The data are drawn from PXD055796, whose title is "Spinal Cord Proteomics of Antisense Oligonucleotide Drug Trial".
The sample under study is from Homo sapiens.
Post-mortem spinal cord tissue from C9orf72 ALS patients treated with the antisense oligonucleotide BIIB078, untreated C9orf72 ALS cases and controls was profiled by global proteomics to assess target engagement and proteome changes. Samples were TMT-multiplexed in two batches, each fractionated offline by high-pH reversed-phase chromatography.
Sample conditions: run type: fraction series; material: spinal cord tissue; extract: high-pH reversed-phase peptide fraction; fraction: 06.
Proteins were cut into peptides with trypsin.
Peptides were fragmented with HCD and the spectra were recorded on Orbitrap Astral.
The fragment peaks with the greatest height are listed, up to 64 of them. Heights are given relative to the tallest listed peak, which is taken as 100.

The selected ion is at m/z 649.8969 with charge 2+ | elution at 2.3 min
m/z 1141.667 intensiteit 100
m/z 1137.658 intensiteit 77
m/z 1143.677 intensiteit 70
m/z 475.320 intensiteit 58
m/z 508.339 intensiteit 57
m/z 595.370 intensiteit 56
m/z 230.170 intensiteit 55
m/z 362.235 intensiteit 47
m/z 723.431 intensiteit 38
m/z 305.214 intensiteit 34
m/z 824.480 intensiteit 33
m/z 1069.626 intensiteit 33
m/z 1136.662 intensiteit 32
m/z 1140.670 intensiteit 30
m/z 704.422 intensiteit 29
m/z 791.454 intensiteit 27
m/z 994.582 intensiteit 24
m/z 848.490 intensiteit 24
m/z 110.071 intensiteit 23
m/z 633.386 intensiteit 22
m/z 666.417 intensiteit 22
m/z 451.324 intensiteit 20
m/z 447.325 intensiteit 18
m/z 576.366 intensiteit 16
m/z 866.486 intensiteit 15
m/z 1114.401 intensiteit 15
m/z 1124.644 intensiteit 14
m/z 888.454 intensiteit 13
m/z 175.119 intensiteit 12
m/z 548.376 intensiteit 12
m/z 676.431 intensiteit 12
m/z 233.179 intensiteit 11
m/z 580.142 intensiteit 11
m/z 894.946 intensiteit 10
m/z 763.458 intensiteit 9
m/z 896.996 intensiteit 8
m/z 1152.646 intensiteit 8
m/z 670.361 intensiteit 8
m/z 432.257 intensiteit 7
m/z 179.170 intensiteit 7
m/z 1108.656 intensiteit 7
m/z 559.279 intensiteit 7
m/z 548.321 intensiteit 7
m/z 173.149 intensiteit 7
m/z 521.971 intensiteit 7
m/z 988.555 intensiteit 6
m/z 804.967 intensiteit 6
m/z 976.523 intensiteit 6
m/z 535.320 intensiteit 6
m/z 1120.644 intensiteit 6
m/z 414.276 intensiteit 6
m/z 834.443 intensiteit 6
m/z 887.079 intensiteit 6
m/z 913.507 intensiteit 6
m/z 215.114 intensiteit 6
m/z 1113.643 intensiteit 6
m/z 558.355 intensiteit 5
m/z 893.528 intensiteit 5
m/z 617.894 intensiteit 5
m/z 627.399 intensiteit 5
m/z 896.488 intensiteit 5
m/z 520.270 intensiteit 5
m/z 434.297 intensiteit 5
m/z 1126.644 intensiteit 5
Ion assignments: y1 at 451.32, y2 at 508.34, y3 at 595.37, y4 at 666.42, y5 at 723.43, y6 at 824.48, b1 at 362.24, b2 at 475.32, b3 at 576.37, b4 at 633.39, b5 at 704.42, b6 at 791.45, b7 at 848.49, y1-NH3 at 434.30, b3-H2O at 558.36, a2 at 447.33, a3 at 548.38, a5 at 676.43, a6 at 763.46, tag ion at 305.21
Putative peptide: (tmtpro)-GLTGASGK(tmtpro)
Conf.: firm
Other contenders: none close
Modifications: a TMTpro tag on the N-terminus and a TMTpro tag on K8; Mass error: -4.5 ppm; Share of listed intensity explained: 43%; Backbone bonds with an ion: 7 of 7; Source protein: Thiol S-methyltransferase TMT1B (TMT1B, Q6UX53); Species: Homo sapiens; Residues whose order the peaks leave open: none